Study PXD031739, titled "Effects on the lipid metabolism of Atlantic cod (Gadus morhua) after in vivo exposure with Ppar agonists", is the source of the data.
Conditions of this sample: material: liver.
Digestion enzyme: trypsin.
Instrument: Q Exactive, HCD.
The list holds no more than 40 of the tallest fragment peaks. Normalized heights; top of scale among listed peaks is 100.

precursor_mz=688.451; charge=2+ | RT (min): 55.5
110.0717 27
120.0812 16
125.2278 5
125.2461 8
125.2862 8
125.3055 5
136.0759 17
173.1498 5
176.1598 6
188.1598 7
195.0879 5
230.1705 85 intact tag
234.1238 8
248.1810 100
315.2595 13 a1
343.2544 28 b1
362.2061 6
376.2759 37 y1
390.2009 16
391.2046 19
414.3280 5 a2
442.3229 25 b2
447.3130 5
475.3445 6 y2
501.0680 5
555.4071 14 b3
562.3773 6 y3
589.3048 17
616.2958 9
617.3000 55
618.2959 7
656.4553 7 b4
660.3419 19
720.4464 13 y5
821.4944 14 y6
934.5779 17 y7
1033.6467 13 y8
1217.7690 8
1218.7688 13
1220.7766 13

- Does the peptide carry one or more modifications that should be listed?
  Yep: a TMT 6/10/11-plex tag on the N-terminus and a TMT 6/10/11-plex tag on K9.

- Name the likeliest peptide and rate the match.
  [+229.1629]-LVLTGTSVK[+229.1629] - 99%

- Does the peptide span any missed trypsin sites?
  There are none.

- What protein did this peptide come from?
  WD repeat-containing protein 70 (A0A8C5F892), residues 425 to 433; number of other genes with the same peptide: 1.